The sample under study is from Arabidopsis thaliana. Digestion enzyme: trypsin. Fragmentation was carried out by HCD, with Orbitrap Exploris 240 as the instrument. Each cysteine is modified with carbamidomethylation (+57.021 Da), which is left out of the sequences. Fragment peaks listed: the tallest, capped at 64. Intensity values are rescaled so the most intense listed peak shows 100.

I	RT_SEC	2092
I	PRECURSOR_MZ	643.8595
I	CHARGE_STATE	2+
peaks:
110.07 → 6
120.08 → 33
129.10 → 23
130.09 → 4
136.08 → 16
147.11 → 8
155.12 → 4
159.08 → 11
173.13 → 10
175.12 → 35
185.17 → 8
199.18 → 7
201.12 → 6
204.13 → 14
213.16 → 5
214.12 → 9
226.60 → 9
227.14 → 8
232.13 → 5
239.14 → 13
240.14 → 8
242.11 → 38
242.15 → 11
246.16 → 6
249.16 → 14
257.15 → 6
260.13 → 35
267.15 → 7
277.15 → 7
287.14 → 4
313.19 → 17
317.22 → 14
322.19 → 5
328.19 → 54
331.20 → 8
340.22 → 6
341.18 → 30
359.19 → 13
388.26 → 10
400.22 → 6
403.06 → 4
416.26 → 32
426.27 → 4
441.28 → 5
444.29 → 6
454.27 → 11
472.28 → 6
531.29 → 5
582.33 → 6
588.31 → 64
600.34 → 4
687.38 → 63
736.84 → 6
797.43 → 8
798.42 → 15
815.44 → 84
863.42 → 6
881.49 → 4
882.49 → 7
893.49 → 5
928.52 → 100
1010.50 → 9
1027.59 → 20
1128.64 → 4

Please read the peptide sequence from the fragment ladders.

Precursor at m/z 643.8595 and 2+, hence neutral mass 1285.704 Da.

Start at 19.018 (water plus a proton) and follow the y series from the C-terminus:
y1 175.12: +156.10 = R
y2 246.16: +71.04 = A
y4 416.26: +170.10 = perhaps A + V, or G + L/I (order unknown)
y5 531.29: +115.03 = D
y6 588.31: +57.02 = G
y7 687.38: +99.07 = V
y8 815.44: +128.06 = Q
y9 928.52: +113.08 = L/I
y10 1027.59: +99.07 = V
y11 1128.64: +101.05 = T
Between the last y ion and the whole peptide (MH+): 158.07 = perhaps A + S, or G + T (order unknown)

b series, N-terminal end first, starting from the mass of a proton (1.007):
b2 159.08: +158.07 = perhaps A + S, or G + T (order unknown)
b3 260.13: +101.05 = T
b4 359.19: +99.06 = V
b5 472.28: +113.09 = L/I
b6 600.34: +128.06 = Q

These steps get as far as <158.07>TVLQVGD<170.10>AR, leaving the gaps open. I and L are not distinguished.

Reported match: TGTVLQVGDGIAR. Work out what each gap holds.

158.07: TG, 158.069 by calculation
170.10: GI, 170.106 by calculation
Its calculated mass is 1285.699 Da, and the precursor gives 1285.704.

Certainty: 0.99
What each peak is: {"175.12": "y1", "246.16": "y2", "416.26": "y4", "531.29": "y5", "588.31": "y6", "687.38": "y7", "815.44": "y8", "928.52": "y9", "1027.59": "y10", "1128.64": "y11", "159.08": "b2", "260.13": "b3", "359.19": "b4", "472.28": "b5", "600.34": "b6", "797.43": "y8-H2O", "798.42": "y8-NH3", "242.11": "b3-H2O", "341.18": "b4-H2O", "454.27": "b5-H2O", "582.33": "b6-H2O", "232.13": "a3", "331.20": "a4", "444.29": "a5", "173.13": "internal-TV-CO", "185.17": "internal-VL-CO", "201.12": "internal-TV", "213.16": "internal-VL", "242.15": "internal-LQ"}